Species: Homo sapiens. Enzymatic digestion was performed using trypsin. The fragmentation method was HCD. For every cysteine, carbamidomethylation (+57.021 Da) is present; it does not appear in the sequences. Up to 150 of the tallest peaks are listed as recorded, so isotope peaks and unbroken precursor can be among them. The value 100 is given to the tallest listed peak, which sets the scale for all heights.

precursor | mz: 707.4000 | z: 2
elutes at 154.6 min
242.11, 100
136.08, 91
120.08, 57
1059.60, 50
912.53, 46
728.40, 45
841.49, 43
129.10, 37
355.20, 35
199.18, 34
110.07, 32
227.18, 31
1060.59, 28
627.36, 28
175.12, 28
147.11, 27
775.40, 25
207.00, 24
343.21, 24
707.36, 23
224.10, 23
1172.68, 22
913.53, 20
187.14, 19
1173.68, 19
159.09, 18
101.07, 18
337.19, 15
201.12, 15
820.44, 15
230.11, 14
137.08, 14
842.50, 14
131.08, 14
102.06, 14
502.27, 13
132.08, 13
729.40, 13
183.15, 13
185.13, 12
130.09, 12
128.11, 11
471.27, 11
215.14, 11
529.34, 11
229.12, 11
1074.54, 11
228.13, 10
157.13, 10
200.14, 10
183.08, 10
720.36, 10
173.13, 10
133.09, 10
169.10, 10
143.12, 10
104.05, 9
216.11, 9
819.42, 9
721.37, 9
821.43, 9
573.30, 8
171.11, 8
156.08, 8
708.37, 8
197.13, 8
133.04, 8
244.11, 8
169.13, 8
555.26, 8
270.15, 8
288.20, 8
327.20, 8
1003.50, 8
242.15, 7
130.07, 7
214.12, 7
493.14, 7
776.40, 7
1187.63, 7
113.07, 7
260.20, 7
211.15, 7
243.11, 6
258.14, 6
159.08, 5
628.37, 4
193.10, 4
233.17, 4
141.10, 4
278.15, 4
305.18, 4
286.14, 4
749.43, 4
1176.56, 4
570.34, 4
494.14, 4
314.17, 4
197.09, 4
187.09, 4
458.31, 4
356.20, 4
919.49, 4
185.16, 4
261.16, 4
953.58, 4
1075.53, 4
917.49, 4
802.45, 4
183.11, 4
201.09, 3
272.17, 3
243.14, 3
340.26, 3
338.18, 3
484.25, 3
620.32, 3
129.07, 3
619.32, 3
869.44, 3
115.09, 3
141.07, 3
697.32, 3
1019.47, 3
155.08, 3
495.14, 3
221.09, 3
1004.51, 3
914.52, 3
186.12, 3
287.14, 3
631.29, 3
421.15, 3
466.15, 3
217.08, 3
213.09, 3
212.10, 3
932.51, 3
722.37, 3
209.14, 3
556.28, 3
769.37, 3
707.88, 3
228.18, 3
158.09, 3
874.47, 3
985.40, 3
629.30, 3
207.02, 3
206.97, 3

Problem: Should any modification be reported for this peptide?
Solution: Yes, as follows: acetylation on the N-terminus.

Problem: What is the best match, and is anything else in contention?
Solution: [+42.0106]-AQLFALTGVQPAR, very high

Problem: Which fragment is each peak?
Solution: imm Q at 101.07, imm F at 120.08, y1-NH3 at 158.09, y1 at 175.12, a2 at 214.12, b2-H2O at 224.10, b2 at 242.11, int. TGV at 258.14, a3 at 327.20, b3-H2O at 337.19, y3 at 343.21, b3 at 355.20, b3 iso1 at 356.20, y4 at 471.27, b4-H2O at 484.25, b4 at 502.27, b5-NH3 at 556.28, y5 at 570.34, b5 at 573.30, y6 at 627.36, y6 iso1 at 628.37, y7 at 728.40, y7 iso1 at 729.40, y8 at 841.49, y8 iso1 at 842.50, y9 at 912.53, y9 iso1 at 913.53, y10 at 1059.60, y10 iso1 at 1060.59, y11 at 1172.68, y11 iso1 at 1173.68